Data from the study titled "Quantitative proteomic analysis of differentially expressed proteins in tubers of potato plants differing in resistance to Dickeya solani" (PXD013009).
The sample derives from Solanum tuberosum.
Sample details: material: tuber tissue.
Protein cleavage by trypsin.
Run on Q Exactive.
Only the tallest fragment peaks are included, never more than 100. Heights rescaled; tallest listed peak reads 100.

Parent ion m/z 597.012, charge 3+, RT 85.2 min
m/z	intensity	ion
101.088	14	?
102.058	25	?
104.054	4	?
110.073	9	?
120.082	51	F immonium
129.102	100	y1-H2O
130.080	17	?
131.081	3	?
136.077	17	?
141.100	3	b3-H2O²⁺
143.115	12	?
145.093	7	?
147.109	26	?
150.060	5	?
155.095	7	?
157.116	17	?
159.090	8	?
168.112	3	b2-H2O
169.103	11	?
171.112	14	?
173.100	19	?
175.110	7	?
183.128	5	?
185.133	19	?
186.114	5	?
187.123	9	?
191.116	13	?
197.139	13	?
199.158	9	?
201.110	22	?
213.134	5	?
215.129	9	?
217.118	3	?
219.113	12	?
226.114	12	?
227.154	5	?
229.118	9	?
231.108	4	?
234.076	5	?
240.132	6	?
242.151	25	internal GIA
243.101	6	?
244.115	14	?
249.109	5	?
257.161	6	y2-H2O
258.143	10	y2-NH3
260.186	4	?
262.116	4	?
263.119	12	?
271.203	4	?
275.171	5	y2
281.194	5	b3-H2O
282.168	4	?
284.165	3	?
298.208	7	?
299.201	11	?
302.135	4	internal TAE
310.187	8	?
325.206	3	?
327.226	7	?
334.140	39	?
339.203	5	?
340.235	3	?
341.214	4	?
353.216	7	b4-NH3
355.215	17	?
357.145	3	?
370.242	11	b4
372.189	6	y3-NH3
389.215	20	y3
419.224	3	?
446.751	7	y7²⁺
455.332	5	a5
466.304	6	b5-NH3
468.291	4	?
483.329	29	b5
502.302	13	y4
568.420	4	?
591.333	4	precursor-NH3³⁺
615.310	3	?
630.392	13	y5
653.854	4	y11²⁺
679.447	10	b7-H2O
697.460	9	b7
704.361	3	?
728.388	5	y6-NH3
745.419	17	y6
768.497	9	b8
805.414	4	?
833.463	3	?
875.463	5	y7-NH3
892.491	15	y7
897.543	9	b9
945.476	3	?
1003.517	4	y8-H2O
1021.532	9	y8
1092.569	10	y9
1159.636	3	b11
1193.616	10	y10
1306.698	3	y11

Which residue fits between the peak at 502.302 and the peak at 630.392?
Measured gap 128.090 versus residue mass 128.095: a match to lysine (K).

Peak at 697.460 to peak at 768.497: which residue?
The step is 71.037; alanine (A) has residue mass 71.037 and matches it.

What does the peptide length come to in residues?
A total of 16 residues.

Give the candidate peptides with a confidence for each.
KGIALLTAEFDKINQK
Probability correct: 0.99
Lower-ranked matches: -

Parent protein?
ATP synthase 24 kDa subunit, mitochondrial (KY290_023757, A0ABQ7V820), residues 166 to 181; it is shared, with other genes numbering 1.

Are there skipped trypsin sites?
The sequence shows 2: after K1 and K12.